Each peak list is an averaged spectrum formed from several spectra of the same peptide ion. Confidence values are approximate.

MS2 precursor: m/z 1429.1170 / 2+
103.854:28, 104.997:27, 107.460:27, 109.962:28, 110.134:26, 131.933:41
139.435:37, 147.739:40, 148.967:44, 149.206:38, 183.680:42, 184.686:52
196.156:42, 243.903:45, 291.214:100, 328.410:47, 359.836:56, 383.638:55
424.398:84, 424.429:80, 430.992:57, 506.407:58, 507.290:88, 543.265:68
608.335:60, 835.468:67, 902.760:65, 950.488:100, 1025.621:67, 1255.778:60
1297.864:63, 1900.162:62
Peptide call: [iTRAQ4plex]-NSNT[Phospho]VDS[Phospho]SENVEEVVDNLTSEK[iTRAQ4plex]
Reliability: less likely, 30%
Other contenders: [iTRAQ4plex]-NS[Phospho]NTVDS[Phospho]SENVEEVVDNLTSEK[iTRAQ4plex] (less likely, 25%); [iTRAQ4plex]-NSNT[Phospho]VDSS[Phospho]ENVEEVVDNLTSEK[iTRAQ4plex] (less likely, 15%); [iTRAQ4plex]-NS[Phospho]NTVDSS[Phospho]ENVEEVVDNLTSEK[iTRAQ4plex] (less likely, 10%)
Positional isomers that this scan does not fully resolve.
Fragment matches for the first candidate:
- y1, 291.21
- y3, 507.29
- b4-98, 543.27
- y4, 608.34
- y6, 835.47
- y7, 950.49

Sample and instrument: The specimen is from Plasmodium falciparum. Fragmented by HCD.